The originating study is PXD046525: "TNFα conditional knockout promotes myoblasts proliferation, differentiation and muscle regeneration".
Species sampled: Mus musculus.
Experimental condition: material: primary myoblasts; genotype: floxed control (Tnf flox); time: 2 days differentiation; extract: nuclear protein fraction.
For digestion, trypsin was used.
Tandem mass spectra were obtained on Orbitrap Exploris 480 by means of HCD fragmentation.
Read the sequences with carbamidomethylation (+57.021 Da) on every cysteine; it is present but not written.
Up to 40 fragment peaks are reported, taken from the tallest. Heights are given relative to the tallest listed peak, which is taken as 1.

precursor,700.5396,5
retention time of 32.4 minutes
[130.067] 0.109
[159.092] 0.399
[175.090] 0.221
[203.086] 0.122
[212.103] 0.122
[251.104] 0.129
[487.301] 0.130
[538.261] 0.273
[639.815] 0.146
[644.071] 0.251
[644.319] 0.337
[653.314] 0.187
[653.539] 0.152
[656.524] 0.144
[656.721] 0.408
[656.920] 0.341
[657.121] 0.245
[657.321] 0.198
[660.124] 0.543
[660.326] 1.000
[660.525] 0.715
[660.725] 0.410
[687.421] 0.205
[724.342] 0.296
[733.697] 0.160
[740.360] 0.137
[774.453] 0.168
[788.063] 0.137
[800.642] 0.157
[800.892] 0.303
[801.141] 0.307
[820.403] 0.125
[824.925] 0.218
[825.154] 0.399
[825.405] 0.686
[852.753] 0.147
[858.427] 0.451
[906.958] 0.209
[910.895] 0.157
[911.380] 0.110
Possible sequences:
1. MAPPQSQWPNYEEKPHVHTESNHSSIAIQR (90%)
Modifications: none | Elemental formula: C152H228N46O48S | Precursor mass error: +2.3 ppm | Intensity explained: 51% | Organism: Mus musculus | Neutral mass: 3497.662 Da | Order not shown by the fragments: M1-A2, P3-N10, E12-K14, H16-V17, H18-H23, S25-I26, A27-R30
Fragment ions: 159.09 (imm W) | 175.09 (a2) | 203.09 (b2) | 487.30 (y4) | 538.26 (int PPQSQ) | 660.12 (y28^5) | 660.33 (y28^5 iso1) | 660.53 (y28^5 iso2) | 660.73 (y28^5 iso3) | 687.42 (y6) | 724.34 (int PPQSQW) | 733.70 (y19^3) | 740.36 (y13^2) | 774.45 (y7) | 788.06 (y20^3) | 858.43 (y15^2) | 906.96 (y16^2)